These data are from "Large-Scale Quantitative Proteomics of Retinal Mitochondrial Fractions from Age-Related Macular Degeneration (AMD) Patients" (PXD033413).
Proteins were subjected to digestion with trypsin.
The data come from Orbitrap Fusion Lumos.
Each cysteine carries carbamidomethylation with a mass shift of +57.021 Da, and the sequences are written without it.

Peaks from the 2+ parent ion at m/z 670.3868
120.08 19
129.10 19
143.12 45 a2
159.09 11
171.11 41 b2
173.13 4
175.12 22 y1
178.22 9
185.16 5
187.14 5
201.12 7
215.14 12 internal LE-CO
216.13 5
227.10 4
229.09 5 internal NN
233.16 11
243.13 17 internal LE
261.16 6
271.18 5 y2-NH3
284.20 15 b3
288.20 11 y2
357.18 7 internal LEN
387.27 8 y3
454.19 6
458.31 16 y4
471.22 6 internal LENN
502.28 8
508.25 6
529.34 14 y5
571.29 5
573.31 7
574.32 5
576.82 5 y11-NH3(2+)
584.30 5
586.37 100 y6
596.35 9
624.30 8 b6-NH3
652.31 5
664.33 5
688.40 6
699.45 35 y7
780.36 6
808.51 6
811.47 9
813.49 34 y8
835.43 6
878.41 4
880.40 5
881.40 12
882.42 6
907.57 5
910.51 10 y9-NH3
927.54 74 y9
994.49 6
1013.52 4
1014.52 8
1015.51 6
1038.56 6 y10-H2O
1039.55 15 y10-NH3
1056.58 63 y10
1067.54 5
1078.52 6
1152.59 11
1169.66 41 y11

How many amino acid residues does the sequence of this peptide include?
13 amino acid residues.

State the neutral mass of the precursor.
From (m/z − 1.00728) × 2 we get 1338.759 Da.

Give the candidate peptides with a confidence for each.
1) AVLENNLGAAVLR, 99%

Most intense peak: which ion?
That peak, m/z 586.37, is y6: the last 6 residues (GAAVLR), charge 1+.

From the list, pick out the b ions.
b2 and b3.

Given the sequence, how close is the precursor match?
Taking 670.3883 as the calculated m/z, the error equals -2.2 ppm.

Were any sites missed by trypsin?
No site was missed.